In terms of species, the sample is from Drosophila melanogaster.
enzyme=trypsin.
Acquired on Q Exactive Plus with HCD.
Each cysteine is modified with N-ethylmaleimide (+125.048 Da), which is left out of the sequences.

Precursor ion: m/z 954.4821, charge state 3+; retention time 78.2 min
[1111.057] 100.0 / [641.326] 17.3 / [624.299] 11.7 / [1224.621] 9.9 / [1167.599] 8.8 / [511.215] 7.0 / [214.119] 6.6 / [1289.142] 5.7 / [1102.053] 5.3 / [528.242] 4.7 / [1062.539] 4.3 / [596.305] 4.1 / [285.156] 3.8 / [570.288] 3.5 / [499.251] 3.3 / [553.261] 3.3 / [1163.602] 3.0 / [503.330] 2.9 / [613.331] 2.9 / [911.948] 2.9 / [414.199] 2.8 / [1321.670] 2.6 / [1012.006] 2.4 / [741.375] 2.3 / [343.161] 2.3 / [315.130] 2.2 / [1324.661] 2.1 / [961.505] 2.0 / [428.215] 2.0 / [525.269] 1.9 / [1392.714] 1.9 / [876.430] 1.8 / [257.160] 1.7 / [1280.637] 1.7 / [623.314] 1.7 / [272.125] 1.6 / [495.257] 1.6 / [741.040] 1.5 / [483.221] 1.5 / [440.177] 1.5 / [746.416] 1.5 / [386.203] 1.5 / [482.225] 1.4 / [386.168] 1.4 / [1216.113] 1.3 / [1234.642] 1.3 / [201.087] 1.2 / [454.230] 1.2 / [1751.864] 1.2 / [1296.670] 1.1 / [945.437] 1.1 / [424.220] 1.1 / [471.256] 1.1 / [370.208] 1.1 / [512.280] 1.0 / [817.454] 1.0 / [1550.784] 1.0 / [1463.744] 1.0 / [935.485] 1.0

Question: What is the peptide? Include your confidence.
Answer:
1) AAAAENLPTISASNSAASATTGSAGADSLRK (99%)

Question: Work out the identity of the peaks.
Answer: 201.087 int AE; 214.119 b3; 257.160 a4; 272.125 int AAE; 285.156 b4; 315.130 int AEN; 343.161 int AAAE; 386.168 int AAEN; 386.203 a5; 414.199 b5; 428.215 int AENL; 454.230 int ENLP; 503.330 y4; 511.215 b6-NH3; 528.242 b6; 613.331 a7; 623.314 b7-H2O; 624.299 b7-NH3; 641.326 b7; 746.416 y7; 817.454 y8; 876.430 y19^2+; 911.948 y20^2+; 935.485 b10-NH3; 961.505 y10; 1012.006 y22^2+; 1102.053 y24-H2O^2+; 1111.057 y24^2+; 1163.602 y12; 1167.599 y25^2+; 1216.113 y26-NH3^2+; 1224.621 y26^2+; 1234.642 y13; 1280.637 y27-NH3^2+; 1289.142 y27^2+; 1321.670 y14; 1324.661 y28^2+; 1392.714 y15; 1463.744 y16; 1550.784 y17; 1751.864 y19

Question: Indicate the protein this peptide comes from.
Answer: GH05942p (DmTOM1, Q9VSZ1), residues 499 to 529.